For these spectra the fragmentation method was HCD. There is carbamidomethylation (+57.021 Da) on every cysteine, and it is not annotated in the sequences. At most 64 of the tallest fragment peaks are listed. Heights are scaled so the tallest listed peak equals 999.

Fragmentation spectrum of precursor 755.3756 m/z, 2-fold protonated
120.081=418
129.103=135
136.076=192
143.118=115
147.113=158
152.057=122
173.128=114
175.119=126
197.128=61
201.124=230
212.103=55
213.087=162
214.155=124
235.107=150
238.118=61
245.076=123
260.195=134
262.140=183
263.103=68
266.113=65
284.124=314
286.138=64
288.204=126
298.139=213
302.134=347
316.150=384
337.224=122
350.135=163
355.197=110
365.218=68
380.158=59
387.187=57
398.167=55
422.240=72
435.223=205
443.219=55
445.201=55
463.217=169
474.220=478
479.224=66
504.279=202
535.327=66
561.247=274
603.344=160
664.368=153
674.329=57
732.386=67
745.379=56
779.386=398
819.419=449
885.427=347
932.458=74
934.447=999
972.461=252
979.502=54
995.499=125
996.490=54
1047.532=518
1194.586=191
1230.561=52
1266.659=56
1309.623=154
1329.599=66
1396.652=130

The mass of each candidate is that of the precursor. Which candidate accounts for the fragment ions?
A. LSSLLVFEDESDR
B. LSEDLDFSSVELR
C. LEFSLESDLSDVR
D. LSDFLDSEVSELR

D, that is, LSDFLDSEVSELR. How many b and y ions does each candidate match? 4 for A, 7 for B, 2 for C and 14 for D.

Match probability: 99%
Peaks accounted for:
120.081	imm F
173.128	a2
175.119	y1
201.124	b2
235.107	internal DF-CO
263.103	internal DF
288.204	y2
298.139	b3-H2O
316.150	b3
350.135	internal SDF
435.223	a4
445.201	b4-H2O
463.217	b4
504.279	y4
603.344	y5
732.386	y6
819.419	y7
934.447	y8
1047.532	y9
1194.586	y10
1309.623	y11
1396.652	y12